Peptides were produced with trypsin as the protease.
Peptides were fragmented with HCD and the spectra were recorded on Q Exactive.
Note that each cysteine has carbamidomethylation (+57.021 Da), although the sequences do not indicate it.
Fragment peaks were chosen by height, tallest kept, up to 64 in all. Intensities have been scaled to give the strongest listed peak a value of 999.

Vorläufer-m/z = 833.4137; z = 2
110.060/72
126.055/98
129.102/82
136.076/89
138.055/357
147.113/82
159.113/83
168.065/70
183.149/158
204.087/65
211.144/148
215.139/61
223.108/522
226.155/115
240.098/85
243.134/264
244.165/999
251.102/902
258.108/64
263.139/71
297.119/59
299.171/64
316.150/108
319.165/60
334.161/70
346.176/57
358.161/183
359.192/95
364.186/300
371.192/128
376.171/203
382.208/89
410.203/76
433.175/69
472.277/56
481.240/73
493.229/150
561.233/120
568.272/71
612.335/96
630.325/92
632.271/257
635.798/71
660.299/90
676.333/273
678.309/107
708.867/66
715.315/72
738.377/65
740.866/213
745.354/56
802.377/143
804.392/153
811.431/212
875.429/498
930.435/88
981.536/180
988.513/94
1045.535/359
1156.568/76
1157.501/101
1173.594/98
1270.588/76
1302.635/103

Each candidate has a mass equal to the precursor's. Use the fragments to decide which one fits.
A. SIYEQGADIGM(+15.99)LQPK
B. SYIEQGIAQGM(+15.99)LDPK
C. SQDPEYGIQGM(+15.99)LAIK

It's B: SYIEQGIAQGM(+15.99)LDPK. Number of matched b and y ions: 9 for A, 15 for B and 1 for C.

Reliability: 0.99
Assignments:
m/z 147.113: y1 +K
m/z 244.165: y2 +P
m/z 359.192: y3 +D
m/z 472.277: y4 +L
m/z 676.333: y6 +GM(+15.99)
m/z 804.392: y7 +Q
m/z 875.429: y8 +A
m/z 988.513: y9 +I
m/z 1045.535: y10 +G
m/z 1173.594: y11 +Q
m/z 1302.635: y12 +E
m/z 251.102: b2 +SY
m/z 364.186: b3 +I
m/z 493.229: b4 +E
m/z 678.309: b6 +QG
m/z 129.102: y1-H2O
m/z 226.155: y2-H2O
m/z 612.335: y6-CH4SO
m/z 811.431: y8-CH4SO
m/z 981.536: y10-CH4SO
m/z 1156.568: y11-NH3
m/z 346.176: b3-H2O
m/z 660.299: b6-H2O
m/z 223.108: a2
m/z 215.139: internal IE-CO
m/z 240.098: internal EQ-H2O
m/z 243.134: internal IE
m/z 258.108: internal EQ
m/z 299.171: internal QGI
m/z 371.192: internal IEQ
m/z 433.175: internal GM(+15.99)LD
m/z 136.076: imm Y